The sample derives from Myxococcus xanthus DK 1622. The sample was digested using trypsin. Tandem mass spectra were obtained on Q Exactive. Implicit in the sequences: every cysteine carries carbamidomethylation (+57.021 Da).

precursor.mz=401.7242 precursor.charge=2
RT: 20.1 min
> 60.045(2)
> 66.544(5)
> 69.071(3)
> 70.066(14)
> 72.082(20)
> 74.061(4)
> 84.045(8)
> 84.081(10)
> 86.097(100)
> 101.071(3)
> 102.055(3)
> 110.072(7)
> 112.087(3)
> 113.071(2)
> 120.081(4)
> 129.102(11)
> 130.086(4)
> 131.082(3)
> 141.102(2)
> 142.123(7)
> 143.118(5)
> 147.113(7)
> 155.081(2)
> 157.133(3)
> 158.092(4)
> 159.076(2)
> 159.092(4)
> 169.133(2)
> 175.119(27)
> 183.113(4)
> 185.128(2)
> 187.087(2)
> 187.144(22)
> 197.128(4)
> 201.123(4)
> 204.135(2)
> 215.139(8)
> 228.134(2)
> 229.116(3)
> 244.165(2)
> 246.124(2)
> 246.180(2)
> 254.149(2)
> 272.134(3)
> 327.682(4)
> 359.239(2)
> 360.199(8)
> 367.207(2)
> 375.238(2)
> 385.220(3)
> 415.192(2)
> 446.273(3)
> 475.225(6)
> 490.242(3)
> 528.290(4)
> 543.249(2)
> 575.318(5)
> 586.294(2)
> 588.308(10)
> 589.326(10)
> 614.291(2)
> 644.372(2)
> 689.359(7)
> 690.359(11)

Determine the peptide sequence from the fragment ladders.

The precursor has m/z 401.7242 and charge 2+, which gives a neutral mass of 801.434 Da.

y series (read from the C-terminus; start 19.018, water plus a proton):
y1 175.119: +156.101 = R
y3 360.199: +185.080 = a gap (could be A + N, or G + Q, in either order)
y4 475.225: +115.026 = D
y5 588.308: +113.083 = L/I
y6 689.359: +101.051 = T
From the last y ion to the whole peptide (MH+): 113.08 = L/I

So far the sequence reads LTLD{185.080}R, with masses in place of the unread parts. Leu and Ile weigh the same, so both are written L.

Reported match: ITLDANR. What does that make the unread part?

Gap 185.080 -> AN (185.080)
The whole peptide comes to 801.434 Da, against 801.434 measured.

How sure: near certain
Assignments:
- y1 +R, 175.119
- y3 +AN, 360.199
- y4 +D, 475.225
- y5 +L, 588.308
- y6 +T, 689.359
- b2 +IT, 215.139
- y1-NH3, 158.092
- y2-NH3, 272.134
- b2-H2O, 197.128
- a2, 187.144
- LD-CO internal, 201.123
- LD internal, 229.116
- immonium T, 74.061
- immonium L/I, 86.097
- immonium R-NH3, 112.087